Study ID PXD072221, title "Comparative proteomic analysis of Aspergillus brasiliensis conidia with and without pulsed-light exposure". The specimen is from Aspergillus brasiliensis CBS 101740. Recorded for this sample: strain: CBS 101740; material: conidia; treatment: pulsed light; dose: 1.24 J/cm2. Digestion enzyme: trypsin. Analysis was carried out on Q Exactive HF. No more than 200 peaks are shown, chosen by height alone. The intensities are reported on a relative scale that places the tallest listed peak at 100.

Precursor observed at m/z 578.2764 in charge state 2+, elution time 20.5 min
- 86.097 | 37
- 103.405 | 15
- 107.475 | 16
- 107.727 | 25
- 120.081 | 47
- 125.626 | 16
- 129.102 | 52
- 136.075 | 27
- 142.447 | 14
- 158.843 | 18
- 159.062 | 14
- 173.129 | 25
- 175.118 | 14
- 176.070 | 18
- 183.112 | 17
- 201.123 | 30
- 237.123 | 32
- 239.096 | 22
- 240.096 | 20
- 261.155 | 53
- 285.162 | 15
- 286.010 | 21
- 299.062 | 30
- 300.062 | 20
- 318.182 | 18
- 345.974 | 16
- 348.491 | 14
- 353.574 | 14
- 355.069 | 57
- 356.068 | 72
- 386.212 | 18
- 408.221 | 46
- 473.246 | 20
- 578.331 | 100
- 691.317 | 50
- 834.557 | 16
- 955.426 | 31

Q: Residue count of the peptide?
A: 10 residues in total.

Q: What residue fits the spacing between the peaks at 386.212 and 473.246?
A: The residue matching the gap of 87.034 is serine (S), residue mass 87.032.

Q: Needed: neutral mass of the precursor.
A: Using (m/z − 1.00728) × 2, the mass is 1154.538 Da.

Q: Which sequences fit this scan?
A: VTTYSMSPNR 0.99

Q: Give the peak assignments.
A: 175.12 is y1; 386.21 is y3; 473.25 is y4; 691.32 is y6; 955.43 is y8; 201.12 is b2; 183.11 is b2-H2O; 173.13 is a2; 136.08 is Y immonium

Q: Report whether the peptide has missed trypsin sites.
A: There are none.

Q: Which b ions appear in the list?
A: b2.

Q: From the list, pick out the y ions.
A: y1, y3, y4, y6 and y8.